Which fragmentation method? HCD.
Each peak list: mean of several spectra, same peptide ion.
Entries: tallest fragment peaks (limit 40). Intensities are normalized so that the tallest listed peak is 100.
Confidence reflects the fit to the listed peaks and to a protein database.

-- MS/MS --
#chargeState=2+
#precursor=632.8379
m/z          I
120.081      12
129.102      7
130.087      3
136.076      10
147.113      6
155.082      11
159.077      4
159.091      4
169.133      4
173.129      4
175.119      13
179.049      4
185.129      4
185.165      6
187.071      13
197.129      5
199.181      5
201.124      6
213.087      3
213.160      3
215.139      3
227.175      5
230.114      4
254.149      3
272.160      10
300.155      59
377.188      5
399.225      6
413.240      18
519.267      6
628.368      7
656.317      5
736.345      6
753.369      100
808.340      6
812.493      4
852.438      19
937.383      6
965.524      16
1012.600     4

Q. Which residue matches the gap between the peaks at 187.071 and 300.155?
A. A difference of 113.084 is observed; it matches leucine or isoleucine (L/I), residue mass 113.084.

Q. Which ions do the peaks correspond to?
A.
y1+ +R 175.119
y6+ 656.317
y7+ +P 753.369
y7++ 377.188
y8+ +V 852.438
y9+ +L 965.524
b2+ +DA 187.071
b3+ +I 300.155
b4+ +L 413.240
y7-NH3+ 736.345
a2+ 159.077
a3+ 272.160
internal PG 155.082
internal VP-CO 169.133
internal AI 185.129
internal LV-CO 185.165
internal VP 197.129
internal IL-CO 199.181
internal LV 213.160
internal IL 227.175
internal VPG 254.149
F immonium 120.081
Y immonium 136.076

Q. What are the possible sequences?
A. {"DAILVPGGFGYR": "confident, 99%"}

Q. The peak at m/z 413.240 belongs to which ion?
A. m/z 413.240: b4+, the first 4 residues (DAIL), charge 1+.

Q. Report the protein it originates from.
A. CTP synthase (pyrG, P0A7E5), residues 345 to 356.

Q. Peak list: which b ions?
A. b2, b3 and b4.

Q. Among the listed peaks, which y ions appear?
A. y1, y6, y7, y8 and y9.